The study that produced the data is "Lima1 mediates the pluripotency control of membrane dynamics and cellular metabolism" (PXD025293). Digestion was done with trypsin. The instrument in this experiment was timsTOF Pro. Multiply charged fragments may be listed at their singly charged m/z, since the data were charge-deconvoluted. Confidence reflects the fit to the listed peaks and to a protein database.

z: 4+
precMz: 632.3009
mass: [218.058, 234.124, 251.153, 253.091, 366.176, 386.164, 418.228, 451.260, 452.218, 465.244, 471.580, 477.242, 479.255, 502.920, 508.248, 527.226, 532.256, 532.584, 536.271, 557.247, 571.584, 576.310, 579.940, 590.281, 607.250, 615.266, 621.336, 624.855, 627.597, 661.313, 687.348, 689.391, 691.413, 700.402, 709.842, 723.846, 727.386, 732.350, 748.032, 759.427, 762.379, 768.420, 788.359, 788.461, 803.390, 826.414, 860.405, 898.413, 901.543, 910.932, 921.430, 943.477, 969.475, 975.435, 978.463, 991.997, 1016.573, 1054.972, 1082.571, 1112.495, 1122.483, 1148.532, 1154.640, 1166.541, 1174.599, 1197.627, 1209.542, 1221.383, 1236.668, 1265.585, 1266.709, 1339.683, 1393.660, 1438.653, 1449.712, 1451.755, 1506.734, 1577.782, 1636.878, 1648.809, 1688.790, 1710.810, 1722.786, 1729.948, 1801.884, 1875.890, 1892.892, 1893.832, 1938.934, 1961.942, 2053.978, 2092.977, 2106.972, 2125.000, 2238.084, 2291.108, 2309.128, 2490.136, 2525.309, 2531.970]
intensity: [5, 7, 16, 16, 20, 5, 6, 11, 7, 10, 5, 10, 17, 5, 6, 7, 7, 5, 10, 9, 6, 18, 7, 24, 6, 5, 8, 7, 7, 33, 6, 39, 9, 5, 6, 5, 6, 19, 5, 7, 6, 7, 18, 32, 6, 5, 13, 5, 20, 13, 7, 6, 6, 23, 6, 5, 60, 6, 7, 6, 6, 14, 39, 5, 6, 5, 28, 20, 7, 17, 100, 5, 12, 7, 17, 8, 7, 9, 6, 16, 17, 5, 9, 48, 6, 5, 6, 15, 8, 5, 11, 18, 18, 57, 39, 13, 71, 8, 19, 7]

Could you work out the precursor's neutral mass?
2525.174 Da, which is the difference m/z − 1.00728 multiplied by 4.

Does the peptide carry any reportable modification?
Yes, list carbamidomethylation on C2.

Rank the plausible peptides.
GC(+57.02)ALADHLLHTQPHDGAAAGDAEAK
Conf.: almost certain

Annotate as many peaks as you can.
418.228 [y4]; 590.281 [y6]; 661.313 [y7]; 732.350 [y8]; 803.390 [y9]; 860.405 [y10]; 975.435 [y11]; 1112.495 [y12]; 1209.542 [y13]; 1438.653 [y15]; 788.359 [y16^2]; 1688.790 [y17]; 1801.884 [y18]; 1938.934 [y19]; 2053.978 [y20]; 2125.000 [y21]; 2238.084 [y22]; 2309.128 [y23]; 218.058 [b2]; 1054.972 [b21^2]; 2106.972 [y21-H2O]; 2291.108 [y23-H2O]; 366.176 [internal DHL]

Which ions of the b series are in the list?
b2 and b21.